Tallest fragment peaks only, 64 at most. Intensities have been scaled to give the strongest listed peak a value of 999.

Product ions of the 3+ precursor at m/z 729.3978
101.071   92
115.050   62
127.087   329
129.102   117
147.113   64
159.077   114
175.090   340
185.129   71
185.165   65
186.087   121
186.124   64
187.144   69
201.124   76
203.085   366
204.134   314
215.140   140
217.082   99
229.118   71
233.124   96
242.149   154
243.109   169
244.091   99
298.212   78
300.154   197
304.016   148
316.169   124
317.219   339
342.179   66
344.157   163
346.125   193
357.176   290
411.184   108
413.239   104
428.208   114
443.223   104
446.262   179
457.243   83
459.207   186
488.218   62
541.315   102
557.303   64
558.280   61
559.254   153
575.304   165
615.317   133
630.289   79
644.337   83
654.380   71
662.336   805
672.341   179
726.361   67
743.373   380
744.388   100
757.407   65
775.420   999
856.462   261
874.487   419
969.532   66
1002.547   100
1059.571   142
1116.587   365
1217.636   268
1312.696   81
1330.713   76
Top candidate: AMLQDIAILTGGQVISEELGK
Match probability: 99%
Modifications: none | Precursor error: +2.4 ppm | Share of listed intensity explained: 83% | Protein: Chaperonin GroEL (groEL, A0AAI8QI73) | Position in protein: 286-306 | Species: Helicobacter cinaedi | Neutral mass: 2185.172 Da
Fragment annotation: Q immonium 101.071 | internal-GG 115.050 | y_1-H2O 129.102 | y_1 147.113 | internal-TG 159.077 | a_2 175.090 | internal-IA 185.129 | internal-GQ 186.087 | y_2-H2O 186.124 | internal-LT-CO 187.144 | internal-IS 201.124 | b_2 203.085 | y_2 204.134 | internal-LT 215.140 | internal-SE 217.082 | internal-DI 229.118 | internal-LQ 242.149 | internal-GGQ 243.109 | internal-QD 244.091 | internal-IAI 298.212 | internal-DIA 300.154 | b_3 316.169 | y_3 317.219 | internal-GGQV 342.179 | internal-TGGQ 344.157 | internal-SEE 346.125 | internal-LQD 357.176 | internal-DIAI 413.239 | y_4 446.262 | internal-ISEE 459.207 | internal-MLQD 488.218 | y_5-NH3 558.280 | b_5 559.254 | y_5 575.304 | y_6 662.336 | b_6 672.341 | b_7 743.373 | y_7-H2O 757.407 | y_7 775.420 | b_8 856.462 | y_8 874.487 | y_9 1002.547 | y_10 1059.571 | y_11 1116.587 | y_12 1217.636 | b_13 1312.696 | y_13 1330.713

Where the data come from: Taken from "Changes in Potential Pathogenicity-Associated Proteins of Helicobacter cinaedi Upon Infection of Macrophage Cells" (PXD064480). Taxonomy: Helicobacter cinaedi CCUG 18818 = ATCC BAA-847. Experimental condition: strain: ATCC BAA-847. The enzyme used for digestion was trypsin. The mass spectrometer was Q Exactive HF.